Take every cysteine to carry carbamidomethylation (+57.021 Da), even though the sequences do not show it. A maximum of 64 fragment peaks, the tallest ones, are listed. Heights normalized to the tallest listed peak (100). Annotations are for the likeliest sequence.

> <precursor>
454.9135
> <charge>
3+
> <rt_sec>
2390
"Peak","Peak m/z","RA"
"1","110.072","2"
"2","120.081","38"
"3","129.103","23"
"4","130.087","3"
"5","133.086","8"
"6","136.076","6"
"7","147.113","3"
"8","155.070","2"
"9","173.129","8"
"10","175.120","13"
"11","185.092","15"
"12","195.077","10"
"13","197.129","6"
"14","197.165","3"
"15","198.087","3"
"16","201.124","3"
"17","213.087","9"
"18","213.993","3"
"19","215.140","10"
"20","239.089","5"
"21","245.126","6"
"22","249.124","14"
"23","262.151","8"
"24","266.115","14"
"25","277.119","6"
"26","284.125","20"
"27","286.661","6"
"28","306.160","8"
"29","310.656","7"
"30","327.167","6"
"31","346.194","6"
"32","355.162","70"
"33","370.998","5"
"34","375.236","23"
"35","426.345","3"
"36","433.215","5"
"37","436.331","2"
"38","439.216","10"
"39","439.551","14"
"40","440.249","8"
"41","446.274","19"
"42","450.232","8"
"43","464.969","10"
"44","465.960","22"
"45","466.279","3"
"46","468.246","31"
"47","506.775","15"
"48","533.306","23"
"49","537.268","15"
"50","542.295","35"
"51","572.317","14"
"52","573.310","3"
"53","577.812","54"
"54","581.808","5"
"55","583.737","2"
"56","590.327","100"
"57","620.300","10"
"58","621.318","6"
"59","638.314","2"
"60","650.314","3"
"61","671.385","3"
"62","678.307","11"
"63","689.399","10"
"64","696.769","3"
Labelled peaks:
173.129,internal LS-CO
175.120,y1
201.124,internal LS
213.087,b2-H2O
245.126,y2-NH3
262.151,y2
284.125,b3-H2O
286.661,y6-H2O^2+
355.162,b4-H2O
375.236,y3
446.274,y4
468.246,b5-H2O
533.306,y5
572.317,y6-H2O
590.327,y6
671.385,y7-H2O
689.399,y7
Potential peptides:
* [Acetyl]-TSAALSTVGSAISR (confidence 0.99)
Modifications: acetylation on the N-terminus
Elemental formula: C56H99N17O22
Monoisotopic mass: 1361.7151 Da
Share of listed intensity explained: 45%
Order taken from the database: T1-T7

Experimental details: The sample under study is from Homo sapiens. Cleaved with trypsin. Fragmented using HCD.